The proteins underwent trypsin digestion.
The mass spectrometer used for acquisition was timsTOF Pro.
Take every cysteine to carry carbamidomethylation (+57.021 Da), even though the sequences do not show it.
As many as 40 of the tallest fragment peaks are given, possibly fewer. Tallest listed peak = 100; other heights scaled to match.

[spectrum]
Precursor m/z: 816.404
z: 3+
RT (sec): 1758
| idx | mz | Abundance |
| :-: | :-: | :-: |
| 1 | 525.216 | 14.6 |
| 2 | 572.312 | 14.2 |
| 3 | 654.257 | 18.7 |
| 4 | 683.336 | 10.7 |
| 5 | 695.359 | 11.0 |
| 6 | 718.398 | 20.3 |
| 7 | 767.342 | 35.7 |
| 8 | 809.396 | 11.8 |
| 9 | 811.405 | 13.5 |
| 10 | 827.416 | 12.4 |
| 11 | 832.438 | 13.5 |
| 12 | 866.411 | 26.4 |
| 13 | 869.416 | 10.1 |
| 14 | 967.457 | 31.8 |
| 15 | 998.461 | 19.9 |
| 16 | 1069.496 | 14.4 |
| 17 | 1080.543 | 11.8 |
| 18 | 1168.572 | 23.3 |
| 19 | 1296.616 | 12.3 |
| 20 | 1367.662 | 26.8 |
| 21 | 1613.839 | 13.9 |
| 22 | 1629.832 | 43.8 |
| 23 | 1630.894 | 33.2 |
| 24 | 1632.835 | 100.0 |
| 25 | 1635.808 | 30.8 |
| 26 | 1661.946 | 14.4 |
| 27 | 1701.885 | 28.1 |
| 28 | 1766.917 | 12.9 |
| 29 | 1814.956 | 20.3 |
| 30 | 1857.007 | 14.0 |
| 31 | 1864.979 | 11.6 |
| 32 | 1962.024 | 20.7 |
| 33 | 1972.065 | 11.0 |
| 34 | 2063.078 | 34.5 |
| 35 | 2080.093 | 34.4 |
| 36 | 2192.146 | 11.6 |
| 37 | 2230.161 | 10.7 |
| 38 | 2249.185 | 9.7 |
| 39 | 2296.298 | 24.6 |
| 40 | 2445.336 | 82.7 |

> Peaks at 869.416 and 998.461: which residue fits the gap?
The gap is 129.045, which matches glutamate (E), residue mass 129.043.

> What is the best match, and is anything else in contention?
IQSPQEWEAVQALTVLEACM[Oxidation]K
Confidence in the match: confident, 99%

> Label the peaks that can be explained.
y4: 525.216
y5: 654.257
b6: 683.336
y6: 767.342
y7: 866.411
b7: 869.416
y8: 967.457
b8: 998.461
b9: 1069.496
y9: 1080.543
b10: 1168.572
b11: 1296.616
b12: 1367.662

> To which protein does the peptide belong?
ADP-ribosylation factor-binding protein GGA3 (Gga3, Q8BMI3), residues 54 to 74.

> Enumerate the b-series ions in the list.
b6, b7, b8, b9, b10, b11 and b12.